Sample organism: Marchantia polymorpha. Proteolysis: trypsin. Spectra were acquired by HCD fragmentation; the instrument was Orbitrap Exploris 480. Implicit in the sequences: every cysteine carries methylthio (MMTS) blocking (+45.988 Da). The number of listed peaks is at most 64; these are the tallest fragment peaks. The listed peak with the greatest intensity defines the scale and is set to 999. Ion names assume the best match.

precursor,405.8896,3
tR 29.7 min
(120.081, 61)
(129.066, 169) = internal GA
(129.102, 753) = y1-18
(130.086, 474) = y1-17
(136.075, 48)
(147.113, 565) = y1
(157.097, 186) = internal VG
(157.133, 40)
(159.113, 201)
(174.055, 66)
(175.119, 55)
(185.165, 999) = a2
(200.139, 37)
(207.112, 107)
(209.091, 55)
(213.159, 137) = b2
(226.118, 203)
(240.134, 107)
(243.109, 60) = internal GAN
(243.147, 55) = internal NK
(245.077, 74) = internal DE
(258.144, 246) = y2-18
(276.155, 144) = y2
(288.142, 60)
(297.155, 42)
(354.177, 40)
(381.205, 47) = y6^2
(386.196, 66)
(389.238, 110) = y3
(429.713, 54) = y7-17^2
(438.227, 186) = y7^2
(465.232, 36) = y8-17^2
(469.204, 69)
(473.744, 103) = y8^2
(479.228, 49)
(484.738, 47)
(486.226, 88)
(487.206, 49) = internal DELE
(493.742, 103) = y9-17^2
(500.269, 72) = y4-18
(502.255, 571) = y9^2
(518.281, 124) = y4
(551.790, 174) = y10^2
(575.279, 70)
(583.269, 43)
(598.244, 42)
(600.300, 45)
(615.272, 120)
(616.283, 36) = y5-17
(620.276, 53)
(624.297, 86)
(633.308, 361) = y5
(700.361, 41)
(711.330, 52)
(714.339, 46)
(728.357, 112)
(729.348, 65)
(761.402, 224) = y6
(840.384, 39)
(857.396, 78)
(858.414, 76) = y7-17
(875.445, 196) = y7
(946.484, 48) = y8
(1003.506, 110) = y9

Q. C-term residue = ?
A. K (lysine).

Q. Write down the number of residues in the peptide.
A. Its length is 11 residues.

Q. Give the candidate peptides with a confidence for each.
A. IVGANKDELEK
Probability correct: 99%

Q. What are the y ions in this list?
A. y1, y2, y3, y4, y5, y6, y7, y8, y9 and y10.